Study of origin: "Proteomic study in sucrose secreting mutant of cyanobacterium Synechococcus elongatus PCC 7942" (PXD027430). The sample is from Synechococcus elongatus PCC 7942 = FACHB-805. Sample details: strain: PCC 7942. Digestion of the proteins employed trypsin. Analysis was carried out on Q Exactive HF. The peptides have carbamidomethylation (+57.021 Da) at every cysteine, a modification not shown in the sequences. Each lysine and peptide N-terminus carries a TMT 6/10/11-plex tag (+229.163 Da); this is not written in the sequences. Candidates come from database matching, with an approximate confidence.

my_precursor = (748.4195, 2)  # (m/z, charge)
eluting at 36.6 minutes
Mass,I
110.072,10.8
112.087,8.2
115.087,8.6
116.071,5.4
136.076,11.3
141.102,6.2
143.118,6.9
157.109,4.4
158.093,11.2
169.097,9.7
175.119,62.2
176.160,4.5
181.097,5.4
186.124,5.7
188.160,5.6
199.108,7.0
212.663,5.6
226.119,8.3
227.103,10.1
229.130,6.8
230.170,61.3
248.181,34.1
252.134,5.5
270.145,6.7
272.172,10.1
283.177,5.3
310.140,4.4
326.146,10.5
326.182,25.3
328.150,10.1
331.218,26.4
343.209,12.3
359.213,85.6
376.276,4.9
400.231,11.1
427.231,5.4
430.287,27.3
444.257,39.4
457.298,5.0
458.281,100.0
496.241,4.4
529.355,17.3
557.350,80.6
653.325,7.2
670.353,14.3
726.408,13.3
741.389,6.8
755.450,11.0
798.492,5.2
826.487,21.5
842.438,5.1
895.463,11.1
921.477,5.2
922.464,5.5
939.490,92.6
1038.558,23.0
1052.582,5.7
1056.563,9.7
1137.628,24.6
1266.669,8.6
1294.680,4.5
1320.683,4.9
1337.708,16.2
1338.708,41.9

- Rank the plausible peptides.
  EVVPTAPETPAR
Match probability: 99%
Other candidates: none in contention

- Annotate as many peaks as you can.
  112.087: Imm-R-NH3; 141.102: int. AP-CO; 157.109: y1-H2O+; 158.093: y1-NH3+; 169.097: int. AP; 175.119: y1+; 181.097: int. PT-H2O; 199.108: int. PT; 227.103: int. PE; 229.130: y2-NH3+; 230.170: tag ion; 252.134: int. PTA-H2O; 270.145: int. PTA; 310.140: int. PET-H2O; 326.182: y3-NH3+; 328.150: int. PET; 331.218: a1+; 343.209: y3+; 359.213: b1+; 427.231: y4-NH3+; 430.287: a2+; 444.257: y4+; 458.281: b2+; 496.241: int. PTAPE; 529.355: a3+; 557.350: b3+; 653.325: y6-NH3+; 670.353: y6+; 741.389: y7+; 755.450: b5+; 798.492: a6+; 826.487: b6+; 842.438: y8+; 921.477: y9-H2O+; 922.464: y9-NH3+; 939.490: y9+; 1038.558: y10+; 1052.582: b8+; 1137.628: y11+